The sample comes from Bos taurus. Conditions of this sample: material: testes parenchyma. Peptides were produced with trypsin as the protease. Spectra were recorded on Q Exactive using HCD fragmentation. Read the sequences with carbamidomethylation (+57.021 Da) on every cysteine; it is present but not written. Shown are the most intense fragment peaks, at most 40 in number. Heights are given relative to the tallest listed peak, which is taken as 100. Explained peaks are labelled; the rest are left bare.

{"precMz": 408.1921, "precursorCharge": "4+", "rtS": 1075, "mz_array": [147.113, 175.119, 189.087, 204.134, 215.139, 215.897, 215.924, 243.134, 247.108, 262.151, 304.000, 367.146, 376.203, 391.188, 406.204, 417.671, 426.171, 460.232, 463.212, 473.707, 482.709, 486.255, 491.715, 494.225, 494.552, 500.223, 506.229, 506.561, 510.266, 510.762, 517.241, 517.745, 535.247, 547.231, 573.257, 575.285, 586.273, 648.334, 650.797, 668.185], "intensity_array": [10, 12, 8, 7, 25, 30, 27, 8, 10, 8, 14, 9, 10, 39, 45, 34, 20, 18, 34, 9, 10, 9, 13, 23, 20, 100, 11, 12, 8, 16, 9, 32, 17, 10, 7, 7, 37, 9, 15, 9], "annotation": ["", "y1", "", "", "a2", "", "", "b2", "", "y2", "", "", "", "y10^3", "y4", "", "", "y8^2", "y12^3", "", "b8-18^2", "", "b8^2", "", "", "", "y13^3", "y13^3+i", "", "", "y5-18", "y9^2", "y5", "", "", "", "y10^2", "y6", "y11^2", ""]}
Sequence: LESEHDRDLEGSSR (near certain)
Monoisotopic mass: 1628.7390 Da
Matched intensity: 47%
Order not shown by the fragments: R7-D8, G11-S12